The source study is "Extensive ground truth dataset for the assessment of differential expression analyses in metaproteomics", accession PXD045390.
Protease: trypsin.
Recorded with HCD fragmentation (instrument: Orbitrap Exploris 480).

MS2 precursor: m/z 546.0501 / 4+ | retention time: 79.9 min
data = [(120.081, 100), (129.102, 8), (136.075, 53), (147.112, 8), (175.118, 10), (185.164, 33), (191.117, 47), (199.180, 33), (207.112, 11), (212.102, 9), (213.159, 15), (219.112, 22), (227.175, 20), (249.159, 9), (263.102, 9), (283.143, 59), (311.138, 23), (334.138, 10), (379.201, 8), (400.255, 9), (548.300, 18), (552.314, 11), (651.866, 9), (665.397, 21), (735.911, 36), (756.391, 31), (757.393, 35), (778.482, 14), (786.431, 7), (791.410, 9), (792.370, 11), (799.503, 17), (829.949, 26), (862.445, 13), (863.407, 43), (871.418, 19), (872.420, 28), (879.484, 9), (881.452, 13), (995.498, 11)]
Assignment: FYLVSTPAHQTHPTVLLTR, probability 90%
Modified residues: none
Molecular formula: C101H157N27O27
Precursor error: -1.3 ppm
Neutral mass: 2180.171 Da
Order not fixed by the main ion series: F1-Y2, P7-A8, H9-H12, P13-T18
Labelled peaks: {"Imm-F": 120.081, "Imm-Y": 136.075, "y1": 175.118, "int LV-CO": 185.164, "int LL-CO": 199.180, "int LV": 213.159, "int LL": 227.175, "a2": 283.143, "b2": 311.138, "y7^2": 400.255, "y11^2": 651.866, "y13^2": 735.911, "y14^2": 786.431, "y7": 799.503, "y15^2": 829.949, "y16^2": 879.484}